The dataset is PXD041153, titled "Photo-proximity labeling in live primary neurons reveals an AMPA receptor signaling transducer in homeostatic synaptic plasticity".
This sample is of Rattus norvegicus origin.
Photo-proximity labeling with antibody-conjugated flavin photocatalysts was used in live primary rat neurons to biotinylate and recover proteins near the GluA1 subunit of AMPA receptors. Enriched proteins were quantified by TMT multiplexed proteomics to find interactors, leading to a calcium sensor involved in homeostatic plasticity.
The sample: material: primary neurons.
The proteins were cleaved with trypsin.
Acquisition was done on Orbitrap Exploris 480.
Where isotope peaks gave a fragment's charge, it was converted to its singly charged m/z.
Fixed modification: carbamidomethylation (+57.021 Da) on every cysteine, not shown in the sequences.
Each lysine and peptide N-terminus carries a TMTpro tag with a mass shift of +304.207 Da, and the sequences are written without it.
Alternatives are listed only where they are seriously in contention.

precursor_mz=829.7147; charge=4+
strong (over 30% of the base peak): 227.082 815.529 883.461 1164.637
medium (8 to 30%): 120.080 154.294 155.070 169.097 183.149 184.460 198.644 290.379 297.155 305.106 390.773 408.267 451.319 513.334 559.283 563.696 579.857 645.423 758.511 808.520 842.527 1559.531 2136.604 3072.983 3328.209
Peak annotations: 169.097 PA internal, 297.155 QPA internal, 559.283 y5, 645.423 b3, 758.511 b4, 815.529 b5, 883.461 y8, 1164.637 y11
Hits:
1. IINLGPIMLISEEQPAQPALPVQPEGTR (prob. 0.60)
2. another sequence or form (prob. 0.40)